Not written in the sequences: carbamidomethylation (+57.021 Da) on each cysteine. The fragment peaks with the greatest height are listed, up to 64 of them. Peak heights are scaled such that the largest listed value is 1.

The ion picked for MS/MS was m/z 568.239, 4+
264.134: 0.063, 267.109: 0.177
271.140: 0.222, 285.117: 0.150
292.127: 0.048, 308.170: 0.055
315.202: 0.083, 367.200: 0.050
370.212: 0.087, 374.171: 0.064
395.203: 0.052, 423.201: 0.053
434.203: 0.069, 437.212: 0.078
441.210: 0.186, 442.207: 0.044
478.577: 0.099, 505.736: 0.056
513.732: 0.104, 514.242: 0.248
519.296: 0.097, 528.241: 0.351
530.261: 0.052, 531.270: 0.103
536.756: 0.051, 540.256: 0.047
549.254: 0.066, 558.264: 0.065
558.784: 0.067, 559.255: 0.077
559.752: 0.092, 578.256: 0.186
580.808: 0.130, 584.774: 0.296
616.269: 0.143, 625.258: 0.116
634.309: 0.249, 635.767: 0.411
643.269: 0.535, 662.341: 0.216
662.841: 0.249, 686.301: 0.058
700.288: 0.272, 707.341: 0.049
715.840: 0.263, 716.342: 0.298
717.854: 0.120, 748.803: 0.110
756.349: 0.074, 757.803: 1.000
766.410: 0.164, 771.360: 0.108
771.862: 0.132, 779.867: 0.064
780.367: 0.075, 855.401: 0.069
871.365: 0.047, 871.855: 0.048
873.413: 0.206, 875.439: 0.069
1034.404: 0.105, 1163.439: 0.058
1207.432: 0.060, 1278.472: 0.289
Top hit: HVASTGSRDDEDEDLDSGVEH (99%)
Modifications: none; Calculated monoisotopic mass: 2268.9367 Da; Species: Myxococcus xanthus; Observed mass: 2268.927 Da; Residues whose order the peaks leave open: H1-A3, T5-D10, G18-V19, E20-H21
Assignments: y2 (285.117) | y4 (441.210) | y5 (528.241) | y6 (643.269) | y7 (756.349) | b3 (308.170) | b4 (395.203) | b10^2+ (513.732) | b11^2+ (578.256) | b12^2+ (635.767) | b13^2+ (700.288) | b14^2+ (757.803) | b16^2+ (871.855) | y2-18 (267.109) | y4-18 (423.201) | y6-18 (625.258) | b14-18^2+ (748.803)

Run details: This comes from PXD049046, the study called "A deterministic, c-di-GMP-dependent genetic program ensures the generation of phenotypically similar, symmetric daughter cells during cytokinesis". The specimen is from Myxococcus xanthus. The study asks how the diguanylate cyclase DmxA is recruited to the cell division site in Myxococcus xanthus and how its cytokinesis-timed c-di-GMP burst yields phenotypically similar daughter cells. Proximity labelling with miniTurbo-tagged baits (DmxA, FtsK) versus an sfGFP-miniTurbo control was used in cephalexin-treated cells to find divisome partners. Experimental condition: material: cells; treatment: biotin 100 µM and cephalexin 35 µg/ml; time: 4 h; medium: 1% CTT liquid medium; extract: streptavidin enrichment of biotinylated proteins, on-bead tryptic digest. Peptides were generated by digestion with trypsin. Acquired on Orbitrap Exploris 480 with HCD.